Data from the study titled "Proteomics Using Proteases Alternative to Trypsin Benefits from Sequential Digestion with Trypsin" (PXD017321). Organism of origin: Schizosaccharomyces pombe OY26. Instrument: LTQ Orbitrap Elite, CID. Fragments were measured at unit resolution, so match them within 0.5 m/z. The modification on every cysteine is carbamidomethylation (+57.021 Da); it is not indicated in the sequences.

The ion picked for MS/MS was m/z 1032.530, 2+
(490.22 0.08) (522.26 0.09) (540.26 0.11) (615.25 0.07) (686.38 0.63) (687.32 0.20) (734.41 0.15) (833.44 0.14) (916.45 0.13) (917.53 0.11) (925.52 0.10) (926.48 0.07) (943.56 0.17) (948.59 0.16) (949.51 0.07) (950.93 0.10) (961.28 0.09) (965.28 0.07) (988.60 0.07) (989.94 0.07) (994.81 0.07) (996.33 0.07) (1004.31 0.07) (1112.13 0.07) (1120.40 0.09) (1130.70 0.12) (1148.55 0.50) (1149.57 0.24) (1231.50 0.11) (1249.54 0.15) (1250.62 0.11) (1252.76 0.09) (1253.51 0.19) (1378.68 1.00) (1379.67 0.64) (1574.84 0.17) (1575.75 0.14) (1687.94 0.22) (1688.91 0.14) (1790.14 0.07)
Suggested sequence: TFRTLDVDSITEPVLTEQ
Assignment confidence: 0.90
Chemical formula: C90H146N22O33
Bond coverage: 8 of 17
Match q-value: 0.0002
From protein: Actin-related protein 2/3 complex subunit 5 (arc5, Q10316)
Location: 2-19
Taxon: Schizosaccharomyces pombe
Neutral mass: 2063.045 Da
Residues the ladder does not order: T1-D6, S9-I10, P13-V14, T16-Q18
Peak identities: 490.22 -> y4, 686.38 -> y6, 687.32 -> y6 13C, 734.41 -> b6, 833.44 -> b7, 916.45 -> y8, 948.59 -> b8, 949.51 -> b8 13C, 1130.70 -> b10-18, 1148.55 -> b10, 1149.57 -> b10 13C, 1231.50 -> y11, 1249.54 -> b11, 1250.62 -> b11 13C, 1378.68 -> b12, 1379.67 -> b12 13C, 1574.84 -> b14, 1575.75 -> b14 13C, 1687.94 -> b15, 1688.91 -> b15 13C